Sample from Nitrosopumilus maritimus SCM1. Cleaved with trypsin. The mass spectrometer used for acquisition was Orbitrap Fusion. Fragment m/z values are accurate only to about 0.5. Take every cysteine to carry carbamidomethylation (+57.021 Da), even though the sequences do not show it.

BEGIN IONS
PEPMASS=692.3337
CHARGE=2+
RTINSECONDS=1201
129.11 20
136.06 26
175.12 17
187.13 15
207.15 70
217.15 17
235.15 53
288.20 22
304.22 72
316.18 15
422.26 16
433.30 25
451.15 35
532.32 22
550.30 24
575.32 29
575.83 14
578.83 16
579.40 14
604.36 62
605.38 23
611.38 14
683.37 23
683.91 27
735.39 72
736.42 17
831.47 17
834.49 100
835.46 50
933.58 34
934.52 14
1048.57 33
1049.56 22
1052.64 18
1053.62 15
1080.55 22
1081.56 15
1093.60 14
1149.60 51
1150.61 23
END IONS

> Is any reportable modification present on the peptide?
Negative.

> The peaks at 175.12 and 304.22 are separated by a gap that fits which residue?
Difference 129.10, in line with glutamate (E) (residue mass 129.04).

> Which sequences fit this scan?
SFTDVVMGKDER
How sure: near certain, 99%
Runners-up: nothing close

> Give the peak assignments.
y1 at 175.12; a2 at 207.15; b2-H2O at 217.15; b2 at 235.15; y2 at 304.22; b4-H2O at 433.30; b4 at 451.15; b5-H2O at 532.32; b5 at 550.30; y10(2+) at 575.32; y5 at 604.36; y5 isotope at 605.38; p-H2O(2+) at 683.37; y6 at 735.39; y6 isotope at 736.42; y7 at 834.49; y7 isotope at 835.46; y8 at 933.58; y8 isotope at 934.52; y9 at 1048.57; y9 isotope at 1049.56; b10 at 1080.55; b10 isotope at 1081.56; y10 at 1149.60; y10 isotope at 1150.61

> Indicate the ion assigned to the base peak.
Ion: y7. m/z: 834.49. Corresponds to the last 7 residues (VMGKDER), charge 1+.

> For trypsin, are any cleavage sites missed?
1: after K9.

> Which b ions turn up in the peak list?
b2, b4, b5 and b10.